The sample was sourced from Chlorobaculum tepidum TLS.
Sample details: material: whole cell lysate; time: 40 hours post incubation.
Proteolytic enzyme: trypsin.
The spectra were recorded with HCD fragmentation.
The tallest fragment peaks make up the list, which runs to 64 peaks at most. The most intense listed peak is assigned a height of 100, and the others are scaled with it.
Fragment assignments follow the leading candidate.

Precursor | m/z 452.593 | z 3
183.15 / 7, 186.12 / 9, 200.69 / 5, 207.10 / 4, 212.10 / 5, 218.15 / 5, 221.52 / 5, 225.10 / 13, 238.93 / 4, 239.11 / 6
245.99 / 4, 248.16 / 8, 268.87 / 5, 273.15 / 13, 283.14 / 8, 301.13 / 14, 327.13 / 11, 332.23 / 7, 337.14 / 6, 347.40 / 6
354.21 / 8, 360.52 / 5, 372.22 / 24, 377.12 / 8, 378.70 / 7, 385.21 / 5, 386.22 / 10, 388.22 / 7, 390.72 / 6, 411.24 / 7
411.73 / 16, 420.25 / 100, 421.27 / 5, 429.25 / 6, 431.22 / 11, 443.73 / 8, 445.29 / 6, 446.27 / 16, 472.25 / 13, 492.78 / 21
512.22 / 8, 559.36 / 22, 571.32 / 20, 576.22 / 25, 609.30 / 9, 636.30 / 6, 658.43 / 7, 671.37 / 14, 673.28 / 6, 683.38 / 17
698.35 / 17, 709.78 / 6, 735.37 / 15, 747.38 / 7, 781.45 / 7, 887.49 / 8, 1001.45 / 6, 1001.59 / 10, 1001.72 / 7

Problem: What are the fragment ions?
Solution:
- 332.23: y3 +GKK
- 446.27: y4 +N
- 559.36: y5 +I
- 658.43: y6 +V
- 887.49: y9 +GGD
- 492.78: y10^2 +P
- 273.15: b3 +SGK
- 372.22: b4 +V
- 698.35: b8
- 429.25: y4-17
- 354.21: b4-18
- 212.10: int(PGG)
- 327.13: int(PGGD)
- 385.21: int(GDVI)

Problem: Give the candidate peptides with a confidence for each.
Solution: SGKVPGGDVINGKK (prob. 0.99)
Apparently also in the isolation window: YHGM[Oxidation]APLVSHTK, charge 3, m/z 452.90; its peaks: y2 248.16, b2 301.13, y4 472.25, y5 571.32, b5 576.22, b6 673.28